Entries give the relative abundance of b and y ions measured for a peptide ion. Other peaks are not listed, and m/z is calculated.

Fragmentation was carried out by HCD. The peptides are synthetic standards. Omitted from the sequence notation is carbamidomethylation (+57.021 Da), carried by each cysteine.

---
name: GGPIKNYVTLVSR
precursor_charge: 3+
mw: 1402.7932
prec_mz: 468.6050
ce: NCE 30
mz_array: [115.050, 175.119, 212.103, 237.655, 262.151, 288.179, 325.187, 361.219, 365.698, 415.232, 453.282, 465.756, 474.303, 540.314, 567.325, 575.351, 674.420, 730.388, 829.457, 930.504, 951.526]
intensity_array: [2, 11, 4, 1, 8, 1, 4, 34, 2, 1, 3, 3, 25, 2, 7, 100, 3, 35, 6, 2, 1]
ann: ["b2", "y1", "b3", "y4(2+)", "y2", "y5(2+)", "b4", "y3", "b7(2+)", "b8(2+)", "b5", "b9(2+)", "y4", "y9(2+)", "b6", "y5", "y6", "b7", "b8", "b9", "y8"]

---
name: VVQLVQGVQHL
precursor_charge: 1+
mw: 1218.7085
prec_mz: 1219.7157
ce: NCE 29
mz_array: [327.203, 397.219, 440.287, 496.288, 539.355, 553.309, 681.368, 724.435, 780.436, 1088.621]
intensity_array: [29, 23, 47, 26, 51, 100, 44, 45, 24, 32]
ann: ["b3", "y3", "b4", "y4", "b5", "y5", "y6", "b7", "y7", "b10"]

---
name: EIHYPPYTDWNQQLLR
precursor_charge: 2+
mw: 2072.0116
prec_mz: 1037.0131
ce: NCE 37
mz_array: [175.119, 380.193, 529.346, 543.256, 717.362, 765.889, 771.447, 957.526, 1072.553, 1173.601, 1336.664, 1433.717, 1530.770, 1693.833]
intensity_array: [4, 100, 3, 3, 3, 10, 3, 38, 3, 8, 4, 15, 48, 5]
ann: ["y1", "b3", "y4", "b4", "y11(2+)", "y12(2+)", "y6", "y7", "y8", "y9", "y10", "y11", "y12", "y13"]

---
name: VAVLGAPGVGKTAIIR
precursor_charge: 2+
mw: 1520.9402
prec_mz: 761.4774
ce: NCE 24
mz_array: [171.113, 175.119, 270.181, 383.265, 440.287, 506.319, 511.324, 541.838, 570.348, 626.890, 676.425, 711.943, 758.488, 764.466, 857.557, 914.578, 1011.631, 1050.631, 1082.668, 1139.690, 1252.774, 1347.836, 1351.842]
intensity_array: [9, 5, 19, 5, 5, 24, 23, 8, 16, 32, 17, 5, 11, 4, 2, 4, 100, 1, 8, 31, 9, 1, 1]
ann: ["b2", "y1", "b3", "b4", "b5", "y10(2+)", "b6", "y11(2+)", "y12(2+)", "y13(2+)", "y14(2+)", "y15(2+)", "y7", "b9", "y8", "y9", "y10", "b12", "y11", "y12", "y13", "b15", "y14"]

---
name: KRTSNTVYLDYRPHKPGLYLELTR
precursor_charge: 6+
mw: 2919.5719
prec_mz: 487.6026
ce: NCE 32
mz_array: [175.119, 195.129, 276.167, 294.167, 316.192, 344.690, 355.201, 389.251, 394.225, 473.283, 475.273, 475.756, 518.293, 531.303, 532.298, 577.969, 581.662, 587.326, 589.812, 595.351, 620.667, 631.377, 657.699, 688.374, 709.720, 749.394, 764.075, 787.442, 794.441, 866.450, 950.505, 964.546, 1178.616]
intensity_array: [41, 8, 75, 3, 1, 18, 1, 100, 24, 2, 8, 11, 55, 4, 4, 1, 1, 11, 18, 1, 4, 6, 1, 13, 2, 2, 3, 11, 2, 3, 2, 2, 2]
ann: ["y1", "y3(2+)", "y2", "b5(2+)", "y5(2+)", "b6(2+)", "b9(3+)", "y3", "b7(2+)", "b4", "y12(3+)", "b8(2+)", "y4", "y9(2+)", "b9(2+)", "b14(3+)", "y14(3+)", "b5", "b10(2+)", "y10(2+)", "b15(3+)", "y5", "y16(3+)", "b6", "b18(3+)", "b12(2+)", "b19(3+)", "b7", "y6", "b14(2+)", "b8", "y8", "b10"]

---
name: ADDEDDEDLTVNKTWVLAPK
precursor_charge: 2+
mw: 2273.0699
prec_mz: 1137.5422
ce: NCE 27
mz_array: [147.113, 244.166, 302.098, 315.203, 428.287, 431.141, 527.355, 546.168, 661.195, 713.434, 742.927, 790.237, 807.448, 814.482, 864.962, 874.368, 905.264, 922.475, 923.903, 942.577, 980.445, 986.997, 1015.963, 1018.348, 1044.510, 1056.620, 1102.024, 1119.396, 1155.688, 1218.464, 1256.736, 1369.820, 1484.847, 1561.650, 1613.890, 1728.917, 1747.729, 1846.798, 1959.882]
intensity_array: [6, 100, 5, 39, 21, 3, 13, 5, 7, 9, 3, 9, 17, 13, 19, 4, 19, 11, 6, 12, 4, 19, 3, 11, 34, 31, 3, 5, 19, 4, 32, 18, 10, 5, 4, 4, 4, 7, 10]
ann: ["y1", "y2", "b3", "y3", "y4", "b4", "y5", "b5", "b6", "y6", "y13(2+)", "b7", "y14(2+)", "y7", "y15(2+)", "b15(2+)", "b8", "y16(2+)", "b16(2+)", "y8", "b17(2+)", "y17(2+)", "b18(2+)", "b9", "y18(2+)", "y9", "y19(2+)", "b10", "y10", "b11", "y11", "y12", "y13", "b14", "y14", "y15", "b15", "b16", "b17"]

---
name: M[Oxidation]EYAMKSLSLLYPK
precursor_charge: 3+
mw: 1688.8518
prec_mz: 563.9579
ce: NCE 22
mz_array: [147.113, 244.166, 277.085, 360.718, 407.229, 417.260, 440.149, 485.722, 511.186, 520.313, 524.824, 529.238, 585.780, 590.344, 625.862, 633.397, 642.226, 642.322, 707.394, 720.429, 770.321, 771.915, 833.513, 857.353, 920.545, 1057.469]
intensity_array: [9, 29, 34, 7, 19, 3, 16, 11, 10, 27, 10, 8, 11, 19, 44, 16, 12, 6, 100, 61, 6, 17, 5, 6, 17, 5]
ann: ["y1", "y2", "b2", "y6(2+)", "y3", "y7(2+)", "b3", "b8(2+)", "b4", "y4", "y9(2+)", "b9(2+)", "b10(2+)", "y10(2+)", "y11(2+)", "y5", "b5", "b11(2+)", "y12(2+)", "y6", "b6", "y13(2+)", "y7", "b7", "y8", "b9"]

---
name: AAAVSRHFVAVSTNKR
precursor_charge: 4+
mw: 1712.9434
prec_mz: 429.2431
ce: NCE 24
mz_array: [143.081, 175.119, 209.132, 214.119, 259.656, 303.172, 303.214, 313.187, 337.523, 341.198, 347.193, 352.706, 386.884, 388.225, 417.257, 420.727, 437.759, 438.918, 467.928, 470.262, 500.951, 505.780, 511.293, 518.305, 524.630, 548.309, 555.314, 556.320, 579.823, 598.830, 605.337, 693.379, 701.389, 704.405, 750.923, 775.442, 874.510, 1021.579]
intensity_array: [16, 1, 1, 5, 1, 2, 1, 1, 1, 1, 2, 2, 1, 5, 3, 5, 5, 1, 14, 5, 22, 4, 3, 3, 100, 35, 2, 1, 1, 1, 9, 1, 2, 4, 1, 7, 1, 1]
ann: ["b2", "y1", "y3(2+)", "b3", "y4(2+)", "y5(2+)", "y2", "b4", "b10(3+)", "y9(3+)", "b7(2+)", "y6(2+)", "y10(3+)", "y7(2+)", "y3", "b8(2+)", "y8(2+)", "y11(3+)", "y12(3+)", "b9(2+)", "y13(3+)", "b10(2+)", "y9(2+)", "y4", "y14(3+)", "y15(3+)", "b11(2+)", "b6", "y10(2+)", "b12(2+)", "y5", "b7", "y12(2+)", "y6", "y13(2+)", "y7", "y8", "y9"]

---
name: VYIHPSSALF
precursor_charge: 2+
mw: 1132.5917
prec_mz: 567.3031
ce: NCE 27
mz_array: [166.086, 263.139, 279.170, 350.207, 376.223, 392.703, 428.222, 484.764, 513.282, 610.335, 621.324, 697.367, 758.383, 784.399, 855.436, 871.467, 968.520, 1034.531]
intensity_array: [100, 6, 18, 1, 1, 1, 5, 2, 25, 1, 7, 2, 2, 6, 84, 7, 75, 3]
ann: ["y1", "b2", "y2", "y3", "b3", "b7(2+)", "b8(2+)", "b9(2+)", "b4", "b5", "y6", "b6", "y7", "b7", "b8", "y8", "b9", "y9"]

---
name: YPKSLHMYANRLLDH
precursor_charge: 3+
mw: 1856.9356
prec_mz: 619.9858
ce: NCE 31
mz_array: [156.077, 195.113, 261.123, 271.104, 363.700, 384.188, 429.221, 476.250, 497.272, 501.262, 510.752, 546.271, 566.782, 589.334, 603.292, 635.311, 653.373, 691.854, 726.393, 735.370, 737.885, 767.416, 794.427, 799.417, 838.453, 847.943, 851.940, 857.434, 1001.516, 1132.557]
intensity_array: [100, 1, 17, 22, 11, 6, 12, 6, 4, 7, 5, 3, 21, 5, 3, 26, 3, 13, 15, 67, 5, 7, 9, 48, 16, 41, 48, 3, 15, 11]
ann: ["y1", "b3(2+)", "b2", "y2", "b6(2+)", "y3", "b7(2+)", "b4", "y4", "y8(2+)", "b8(2+)", "b9(2+)", "y9(2+)", "b5", "b10(2+)", "y10(2+)", "y5", "y11(2+)", "b6", "y12(2+)", "b12(2+)", "y6", "b13(2+)", "y13(2+)", "y7", "y14(2+)", "b14(2+)", "b7", "y8", "y9"]

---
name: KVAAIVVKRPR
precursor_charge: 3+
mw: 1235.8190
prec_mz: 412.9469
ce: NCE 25
mz_array: [175.119, 228.171, 272.172, 299.208, 370.245, 377.756, 428.273, 434.298, 469.817, 483.329, 483.335, 505.335, 554.869, 556.368, 655.436]
intensity_array: [2, 4, 1, 1, 1, 1, 1, 3, 8, 1, 1, 100, 79, 1, 1]
ann: ["y1", "b2", "y2", "b3", "b4", "y6(2+)", "y3", "y7(2+)", "y8(2+)", "b5", "b9(2+)", "y9(2+)", "y10(2+)", "y4", "y5"]

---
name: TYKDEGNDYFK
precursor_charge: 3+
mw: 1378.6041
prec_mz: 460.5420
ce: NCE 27
mz_array: [147.113, 229.126, 254.624, 265.118, 286.639, 294.181, 319.145, 343.661, 347.656, 404.677, 457.245, 462.191, 508.240, 558.254, 572.271, 637.283, 639.786, 686.314, 694.304, 743.336, 808.347, 872.378, 923.374, 987.405, 1086.438]
intensity_array: [31, 1, 2, 12, 1, 39, 2, 2, 3, 2, 35, 4, 9, 100, 47, 4, 73, 17, 13, 19, 3, 9, 8, 43, 1]
ann: ["y1", "y3(2+)", "b4(2+)", "b2", "y4(2+)", "y2", "b5(2+)", "y5(2+)", "b6(2+)", "b7(2+)", "y3", "b8(2+)", "b4", "y9(2+)", "y4", "b5", "y10(2+)", "y5", "b6", "y6", "b7", "y7", "b8", "y8", "b9"]

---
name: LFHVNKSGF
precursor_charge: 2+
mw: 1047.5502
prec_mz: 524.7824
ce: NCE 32
mz_array: [166.086, 223.108, 261.160, 310.140, 370.216, 394.706, 398.219, 413.732, 438.235, 442.243, 468.240, 497.287, 552.278, 611.330, 651.346, 739.425, 788.405, 826.457, 883.478, 935.473]
intensity_array: [11, 8, 4, 2, 1, 100, 24, 2, 6, 2, 22, 5, 21, 2, 27, 2, 24, 2, 1, 3]
ann: ["y1", "y2", "b2", "y3", "b6(2+)", "y7(2+)", "b3", "b7(2+)", "y4", "b8(2+)", "y8(2+)", "b4", "y5", "b5", "y6", "b6", "y7", "b7", "b8", "y8"]

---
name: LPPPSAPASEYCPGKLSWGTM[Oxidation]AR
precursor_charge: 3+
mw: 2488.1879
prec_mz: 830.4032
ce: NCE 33
mz_array: [175.119, 211.144, 246.156, 308.197, 494.239, 533.279, 551.261, 563.319, 610.316, 690.332, 737.340, 771.863, 776.877, 824.372, 836.385, 879.901, 937.456, 947.483, 963.945, 998.485, 999.464, 1042.980, 1065.551, 1091.506, 1110.547, 1122.572, 1140.033, 1188.559, 1219.625, 1379.656, 1542.719]
intensity_array: [13, 64, 4, 11, 3, 6, 17, 7, 22, 9, 28, 3, 3, 40, 3, 13, 36, 4, 36, 3, 11, 11, 5, 39, 4, 6, 100, 4, 29, 7, 6]
ann: ["y1", "b2", "y2", "b3", "y4", "y9(2+)", "y5", "b6", "y11(2+)", "y12(2+)", "y6", "y13(2+)", "b15(2+)", "y7", "y14(2+)", "y15(2+)", "y8", "b10", "y17(2+)", "b19(2+)", "y18(2+)", "y19(2+)", "y9", "y20(2+)", "b11", "y10", "y21(2+)", "y22(2+)", "y11", "y12", "y13"]